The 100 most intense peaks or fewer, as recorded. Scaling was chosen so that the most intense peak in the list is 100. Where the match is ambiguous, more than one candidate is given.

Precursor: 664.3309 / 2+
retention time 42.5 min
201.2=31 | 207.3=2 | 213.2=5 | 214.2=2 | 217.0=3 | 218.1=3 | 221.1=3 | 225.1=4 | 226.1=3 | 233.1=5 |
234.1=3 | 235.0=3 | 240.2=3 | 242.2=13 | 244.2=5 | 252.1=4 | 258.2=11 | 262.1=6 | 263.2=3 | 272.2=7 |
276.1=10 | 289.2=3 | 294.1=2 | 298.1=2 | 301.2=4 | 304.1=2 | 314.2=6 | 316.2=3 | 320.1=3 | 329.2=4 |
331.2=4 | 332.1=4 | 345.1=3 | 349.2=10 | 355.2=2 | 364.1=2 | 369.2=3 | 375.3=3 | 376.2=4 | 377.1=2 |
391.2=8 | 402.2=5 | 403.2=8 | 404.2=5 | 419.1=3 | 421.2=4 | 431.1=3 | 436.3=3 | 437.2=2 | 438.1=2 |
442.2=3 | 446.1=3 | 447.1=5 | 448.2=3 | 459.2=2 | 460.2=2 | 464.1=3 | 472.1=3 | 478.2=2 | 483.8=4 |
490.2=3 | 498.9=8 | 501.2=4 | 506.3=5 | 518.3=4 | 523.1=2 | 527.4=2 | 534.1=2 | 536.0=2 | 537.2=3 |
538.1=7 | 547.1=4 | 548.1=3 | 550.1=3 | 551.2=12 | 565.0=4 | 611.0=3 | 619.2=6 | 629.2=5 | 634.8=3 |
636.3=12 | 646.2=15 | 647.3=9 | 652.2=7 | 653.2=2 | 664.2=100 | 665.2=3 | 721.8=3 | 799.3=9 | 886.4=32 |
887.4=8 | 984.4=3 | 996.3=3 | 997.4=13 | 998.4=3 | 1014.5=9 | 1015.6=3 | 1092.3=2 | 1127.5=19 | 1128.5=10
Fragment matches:
886.4 → y7
201.2 → b2
1127.5 → y9
276.1 → y2
1128.5 → y9 isotope
1014.5 → y8
799.3 → y6
887.4 → y7 isotope
391.2 → y3
652.2 → y5
538.1 → y4
314.2 → b3
1015.6 → y8 isotope
442.2 → b4
653.2 → y5 isotope
Sequence: TVLQSFNFDEK
Est. probability: 99%
Next best: none close
Chemical formula: C60H90N14O20; Calculated mass: 1326.6456 Da; Mass error: +1.3 ppm; Matched intensity: 26%; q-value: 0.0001; Organism: Bacillus subtilis; Measured neutral mass: 1326.647 Da; Residues the ladder does not order: T1-V2, E10-K11

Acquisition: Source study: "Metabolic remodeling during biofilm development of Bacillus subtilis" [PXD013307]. In terms of species, the sample is from Bacillus subtilis subsp. subtilis NCIB 3610 = ATCC 6051 = DSM 10. Conditions of this sample: strain: NCIB 3610; material: pellicle biofilm cells; time: 32 h. The proteins were cleaved with trypsin. Acquired with HCD fragmentation. MS2 resolution: low (0.5 m/z tolerance).